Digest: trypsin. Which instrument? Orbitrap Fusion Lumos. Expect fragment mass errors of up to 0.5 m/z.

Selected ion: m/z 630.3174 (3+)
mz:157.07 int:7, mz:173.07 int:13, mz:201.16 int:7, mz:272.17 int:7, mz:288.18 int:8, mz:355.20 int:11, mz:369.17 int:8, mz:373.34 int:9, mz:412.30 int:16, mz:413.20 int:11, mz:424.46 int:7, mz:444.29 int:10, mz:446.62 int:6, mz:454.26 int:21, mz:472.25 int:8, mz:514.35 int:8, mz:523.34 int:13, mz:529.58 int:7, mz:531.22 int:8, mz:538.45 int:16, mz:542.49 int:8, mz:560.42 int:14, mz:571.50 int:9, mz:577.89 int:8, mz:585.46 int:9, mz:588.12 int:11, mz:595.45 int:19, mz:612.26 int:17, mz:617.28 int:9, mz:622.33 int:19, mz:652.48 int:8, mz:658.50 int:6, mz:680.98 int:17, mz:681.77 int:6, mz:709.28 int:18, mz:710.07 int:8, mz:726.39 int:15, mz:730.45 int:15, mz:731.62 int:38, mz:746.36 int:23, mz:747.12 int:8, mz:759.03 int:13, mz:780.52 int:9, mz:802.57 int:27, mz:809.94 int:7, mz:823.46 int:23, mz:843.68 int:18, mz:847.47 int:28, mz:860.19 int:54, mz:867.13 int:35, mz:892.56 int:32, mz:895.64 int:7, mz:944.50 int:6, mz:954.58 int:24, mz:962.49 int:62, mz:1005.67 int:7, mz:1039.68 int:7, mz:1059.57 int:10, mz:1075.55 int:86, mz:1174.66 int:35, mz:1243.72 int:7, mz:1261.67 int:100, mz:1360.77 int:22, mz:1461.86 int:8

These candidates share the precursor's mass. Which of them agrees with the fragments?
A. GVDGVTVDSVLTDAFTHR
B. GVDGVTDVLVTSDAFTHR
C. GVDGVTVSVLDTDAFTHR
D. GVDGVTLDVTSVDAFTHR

Choice C, GVDGVTVSVLDTDAFTHR.

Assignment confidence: 0.99
Interpreted peaks: y4 at 560.42, y6 at 746.36, y7 at 847.47, y7^2+ at 424.46, y8 at 962.49, y9 at 1075.55, y9^2+ at 538.45, y10 at 1174.66, y10^2+ at 588.12, y11 at 1261.67, y12 at 1360.77, y12^2+ at 680.98, y12^3+ at 454.26, y13 at 1461.86, y13^2+ at 731.62, y16^2+ at 867.13, b3 at 272.17, y8-H2O at 944.50, y11-H2O at 1243.72, y11-H2O^2+ at 622.33, b16-H2O^2+ at 780.52